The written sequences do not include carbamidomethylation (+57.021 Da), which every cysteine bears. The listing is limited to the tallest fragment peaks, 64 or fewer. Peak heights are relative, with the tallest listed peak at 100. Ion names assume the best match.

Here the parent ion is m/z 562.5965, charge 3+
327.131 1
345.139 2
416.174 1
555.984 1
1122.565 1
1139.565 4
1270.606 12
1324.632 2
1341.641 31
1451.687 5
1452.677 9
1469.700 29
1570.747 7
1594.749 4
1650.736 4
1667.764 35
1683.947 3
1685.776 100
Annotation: 327.131 -> b3-H2O; 345.139 -> b3; 416.174 -> b4; 1139.565 -> y8; 1270.606 -> y9; 1341.641 -> y10; 1451.687 -> y11-H2O; 1452.677 -> y11-NH3; 1469.700 -> y11; 1570.747 -> y12; 1685.776 -> precursor
Matches: {"DTQAMK[hydroxyisobutyryl]EMHFHPK": 0.35}

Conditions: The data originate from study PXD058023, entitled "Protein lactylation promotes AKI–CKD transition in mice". Species sampled: Mus musculus. Sample conditions: material: kidney. Enzyme: trypsin. Measured on timsTOF Pro. Fragment peaks have been charge-reduced to 1+ wherever their charge could be determined.